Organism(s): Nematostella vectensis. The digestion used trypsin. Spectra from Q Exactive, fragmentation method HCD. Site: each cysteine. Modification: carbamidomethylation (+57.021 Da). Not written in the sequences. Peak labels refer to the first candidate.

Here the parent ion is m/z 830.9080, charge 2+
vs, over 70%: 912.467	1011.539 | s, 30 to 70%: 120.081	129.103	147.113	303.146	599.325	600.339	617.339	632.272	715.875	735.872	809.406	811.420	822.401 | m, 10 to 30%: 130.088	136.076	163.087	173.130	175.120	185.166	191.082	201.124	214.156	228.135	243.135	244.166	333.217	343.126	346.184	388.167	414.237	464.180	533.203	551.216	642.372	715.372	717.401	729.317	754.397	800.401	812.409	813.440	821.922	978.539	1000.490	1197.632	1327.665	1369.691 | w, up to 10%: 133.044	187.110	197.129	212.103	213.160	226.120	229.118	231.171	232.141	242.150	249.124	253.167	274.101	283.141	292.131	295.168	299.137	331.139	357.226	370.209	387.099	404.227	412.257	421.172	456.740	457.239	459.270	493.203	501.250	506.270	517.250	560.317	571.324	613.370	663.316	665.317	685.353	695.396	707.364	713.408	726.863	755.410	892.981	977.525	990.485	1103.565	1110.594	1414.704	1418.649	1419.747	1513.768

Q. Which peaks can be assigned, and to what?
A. 175.120 [y1 +R]; 232.141 [y2 +G]; 346.184 [y3 +N]; 459.270 [y4 +I]; 560.317 [y5 +T]; 617.339 [y6 +G]; 754.397 [y7 +H]; 811.420 [y8 +G]; 912.467 [y9 +T]; 456.740 [y9^2]; 1011.539 [y10 +V]; 506.270 [y10^2]; 1110.594 [y11 +V]; 1197.632 [y12 +S]; 599.325 [y12^2]; 1369.691 [y14 +GD]; 685.353 [y14^2]; 735.872 [y15^2 +T]; 191.082 [b1 +[Carbamyl]-F]; 292.131 [b2 +T]; 464.180 [b4 +GD]; 551.216 [b5 +S]; 726.863 [y15-H2O^2]; 331.139 [b3-H2O]; 533.203 [b5-H2O]; 632.272 [b6-H2O]; 163.087 [a1]; 822.401 [p-NH3^2]; 173.130 [internal VT-CO]; 187.110 [internal SV]; 201.124 [internal VT]; 228.135 [internal IN]; 120.081 [imm. F]; 457.239 [y9^2 iso1]

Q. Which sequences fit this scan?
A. [Carbamyl]-FTGDSVVTGHGTINGR
How sure: 0.90

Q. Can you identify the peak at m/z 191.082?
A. What appears at m/z 191.082 is b1, namely the first residue (F), charge 1+.

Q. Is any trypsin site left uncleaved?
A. Count: 0.

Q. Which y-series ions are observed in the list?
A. y1, y2, y3, y4, y5, y6, y7, y8, y9, y10, y11, y12, y14 and y15.

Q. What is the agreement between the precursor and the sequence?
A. m/z calculated: 830.9055. Resulting error: +3.0 ppm.